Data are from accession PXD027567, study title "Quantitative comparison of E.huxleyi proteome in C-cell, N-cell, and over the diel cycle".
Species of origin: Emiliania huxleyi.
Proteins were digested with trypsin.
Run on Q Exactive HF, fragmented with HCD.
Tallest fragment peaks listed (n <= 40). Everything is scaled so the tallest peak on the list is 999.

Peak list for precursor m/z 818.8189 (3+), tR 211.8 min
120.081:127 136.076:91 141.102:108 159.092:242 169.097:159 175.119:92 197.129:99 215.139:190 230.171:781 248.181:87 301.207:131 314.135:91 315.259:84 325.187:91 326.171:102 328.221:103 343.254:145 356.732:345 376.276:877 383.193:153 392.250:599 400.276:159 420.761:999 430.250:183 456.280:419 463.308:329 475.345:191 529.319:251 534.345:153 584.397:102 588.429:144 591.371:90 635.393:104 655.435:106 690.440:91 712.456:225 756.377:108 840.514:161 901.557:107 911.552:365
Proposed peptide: (tmt)-ILAGAGAGALSSAVANPTDLVK(tmt)
Estimated confidence: high
Elemental formula: C103[13C]8H190N26[15N]2O33; Share of listed intensity explained: 38%; Backbone bonds with an ion: 10 of 21; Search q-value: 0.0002; From protein: Mitochondrial carrier protein (EMIHUDRAFT_455448, R1DIZ9); Observed mass: 2453.435 Da; Stretches of unproven order: L2-G4, A7-G8, L10-N16, P17-D19
Matched peaks:
120.081 127 ?
136.076 91 ?
141.102 108 ?
159.092 242 ?
169.097 159 ?
175.119 92 ?
197.129 99 ?
215.139 190 ?
230.171 781 intact tag
248.181 87 ?
301.207 131 ?
314.135 91 internal PTD
315.259 84 a1
325.187 91 ?
326.171 102 ?
328.221 103 ?
343.254 145 b1
356.732 345 ?
376.276 877 y1
383.193 153 ?
392.250 599 ?
400.276 159 ?
420.761 999 ?
430.250 183 ?
456.280 419 ?
463.308 329 ?
475.345 191 y2
529.319 251 ?
534.345 153 ?
584.397 102 b4
588.429 144 y3
591.371 90 ?
635.393 104 ?
655.435 106 b5
690.440 91 ?
712.456 225 b6
756.377 108 ?
840.514 161 b8
901.557 107 y6
911.552 365 b9
Probable co-eluting peptide: (tmt)-TIFVEDM(ox)PAVDVAALTASK(tmt)/3 at m/z 818.12, with 463.308 is y2 | 534.345 is y3 | 591.371 is b3 | 635.393 is y4 | 690.440 is b4